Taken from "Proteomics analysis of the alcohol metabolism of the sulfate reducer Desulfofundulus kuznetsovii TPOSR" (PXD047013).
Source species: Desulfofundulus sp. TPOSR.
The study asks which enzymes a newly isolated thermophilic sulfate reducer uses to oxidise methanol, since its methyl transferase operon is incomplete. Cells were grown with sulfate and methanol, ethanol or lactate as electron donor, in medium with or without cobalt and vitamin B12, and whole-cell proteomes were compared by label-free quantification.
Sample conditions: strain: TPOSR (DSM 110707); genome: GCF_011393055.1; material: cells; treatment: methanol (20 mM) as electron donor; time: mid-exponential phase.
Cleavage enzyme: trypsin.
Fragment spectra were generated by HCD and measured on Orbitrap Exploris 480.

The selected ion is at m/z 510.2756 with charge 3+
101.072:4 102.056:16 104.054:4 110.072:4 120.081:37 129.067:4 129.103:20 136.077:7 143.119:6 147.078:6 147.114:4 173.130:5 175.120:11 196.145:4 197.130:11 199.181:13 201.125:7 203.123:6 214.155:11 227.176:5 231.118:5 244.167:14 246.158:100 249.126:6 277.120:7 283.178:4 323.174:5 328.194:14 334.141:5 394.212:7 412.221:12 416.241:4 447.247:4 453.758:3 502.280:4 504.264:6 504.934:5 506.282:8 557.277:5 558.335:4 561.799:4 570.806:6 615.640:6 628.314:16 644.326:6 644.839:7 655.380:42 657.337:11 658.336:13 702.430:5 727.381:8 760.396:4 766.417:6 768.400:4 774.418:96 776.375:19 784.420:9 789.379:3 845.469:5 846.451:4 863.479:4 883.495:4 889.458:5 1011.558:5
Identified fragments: 147.114 [y1]; 244.167 [y2]; 558.335 [y5]; 655.380 [y6]; 328.194 [y6(2+)]; 784.420 [y7]; 883.495 [y8]; 1011.558 [y10]; 506.282 [y10(2+)]; 570.806 [y11(2+)]; 644.326 [y12(2+)]; 129.103 [y1-H2O]; 766.417 [y7-H2O]; 561.799 [y11-H2O(2+)]; 557.277 [b5-H2O]; 628.314 [b6-H2O]; 727.381 [b7-H2O]; 101.072 [a1]; 214.155 [a2]; 504.264 [p-H2O(3+)]; 283.178 [PGK internal]; 334.141 [FEG internal]; 412.221 [EPGK internal]; 102.056 [imm(E)]; 120.081 [imm(F)]
Assignment: QIFEGAVEPGKEPK (secure, 99%)
Chemical formula: C69H109N17O22
Precursor error: +7.6 ppm
Neutral mass: 1527.805 Da
Residues whose order the peaks leave open: Q1-I2, G5-A6, G10-E12